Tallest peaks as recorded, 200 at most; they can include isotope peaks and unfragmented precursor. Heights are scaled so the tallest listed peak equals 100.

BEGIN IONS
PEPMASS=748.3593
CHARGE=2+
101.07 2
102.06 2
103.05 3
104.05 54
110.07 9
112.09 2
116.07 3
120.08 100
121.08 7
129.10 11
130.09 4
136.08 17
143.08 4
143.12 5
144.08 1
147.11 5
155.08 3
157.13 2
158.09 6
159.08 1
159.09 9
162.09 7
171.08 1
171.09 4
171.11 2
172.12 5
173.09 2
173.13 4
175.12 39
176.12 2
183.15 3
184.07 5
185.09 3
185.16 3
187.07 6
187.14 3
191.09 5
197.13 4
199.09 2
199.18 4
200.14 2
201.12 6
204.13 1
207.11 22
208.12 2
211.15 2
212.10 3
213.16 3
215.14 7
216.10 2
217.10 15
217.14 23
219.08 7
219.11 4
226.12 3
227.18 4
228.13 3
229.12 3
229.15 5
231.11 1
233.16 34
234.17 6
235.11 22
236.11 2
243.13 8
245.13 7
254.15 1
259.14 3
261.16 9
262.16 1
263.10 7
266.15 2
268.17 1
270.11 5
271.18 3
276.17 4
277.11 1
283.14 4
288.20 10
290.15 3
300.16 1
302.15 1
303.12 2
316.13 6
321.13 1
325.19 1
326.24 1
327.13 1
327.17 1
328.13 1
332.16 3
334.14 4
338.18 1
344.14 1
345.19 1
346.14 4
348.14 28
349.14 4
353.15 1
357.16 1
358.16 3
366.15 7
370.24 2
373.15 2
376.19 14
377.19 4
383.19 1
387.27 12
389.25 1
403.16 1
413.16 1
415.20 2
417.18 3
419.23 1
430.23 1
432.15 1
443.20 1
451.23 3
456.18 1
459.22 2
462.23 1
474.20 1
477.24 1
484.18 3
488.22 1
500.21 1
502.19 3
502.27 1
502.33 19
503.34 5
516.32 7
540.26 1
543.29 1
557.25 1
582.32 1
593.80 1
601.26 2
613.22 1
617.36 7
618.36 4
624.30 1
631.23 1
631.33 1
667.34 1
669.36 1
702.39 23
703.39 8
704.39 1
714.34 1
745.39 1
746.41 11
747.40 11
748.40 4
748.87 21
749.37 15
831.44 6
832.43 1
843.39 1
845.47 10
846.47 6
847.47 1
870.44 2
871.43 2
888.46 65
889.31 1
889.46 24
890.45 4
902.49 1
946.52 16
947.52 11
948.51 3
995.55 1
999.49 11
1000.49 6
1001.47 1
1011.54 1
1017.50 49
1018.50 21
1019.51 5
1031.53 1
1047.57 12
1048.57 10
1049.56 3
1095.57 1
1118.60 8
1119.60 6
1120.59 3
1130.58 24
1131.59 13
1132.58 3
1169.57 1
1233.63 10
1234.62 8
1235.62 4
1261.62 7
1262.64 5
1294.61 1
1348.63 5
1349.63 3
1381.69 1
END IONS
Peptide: FSMLEGEWEVLR
Match confidence: 0.90
Modified residues: none; Formula: C68H102N16O20S; Mass error: -9.1 ppm; Share of listed intensity explained: 56%; Bond coverage: 10 of 11; From protein: Acetyltransferase (NCU04583, Q1K655); Residues: 220-231; Taxon: Neurospora crassa; Neutral mass: 1494.704 Da
Fragment ions:
immonium E 102.06
immonium M 104.05
immonium R-17 112.09
immonium F 120.08
immonium F iso1 121.08
y1-17 158.09
int EG-28 159.08
immonium W 159.09
y1 175.12
y1 iso1 176.12
int VL-28 185.16
int EG 187.07
int SM-28 191.09
int EV-28 201.12
a2 207.11
a2 iso1 208.12
int VL 213.16
int LE-28 215.14
b2-18 217.10
int ML-28 217.14
int SM 219.08
int EV 229.12
b2 235.11
b2 iso1 236.11
int LE 243.13
int ML 245.13
y2-17 271.18
y2 288.20
int LEG 300.16
int EW 316.13
int SML 332.16
b3-18 348.14
b3-18 iso1 349.14
b3 366.15
y3-17 370.24
int GEW 373.15
y3 387.27
int WEV 415.20
int EGEW 502.19
y4 516.32
y5 702.39
y5 iso1 703.39
y6 831.44
y6 iso1 832.43
y7-18 870.44
y7-17 871.43
y7 888.46
y7 iso1 889.46
y8-18 999.49
y8-18 iso1 1000.49
y8 1017.50
y8 iso1 1018.50
y9 1130.58
y9 iso1 1131.59
y10 1261.62

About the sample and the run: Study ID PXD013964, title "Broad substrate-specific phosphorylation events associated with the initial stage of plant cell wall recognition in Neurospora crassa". The sample comes from Neurospora crassa. Conditions of this sample: strain: FGSC 2489; genotype: wild type; medium: Vogel's salts, pre-grown on 2% sucrose; treatment: glucomannodextrins; dose: 2 mM; time: 2 minute. enzyme=trypsin. Spectrometer: Q Exactive.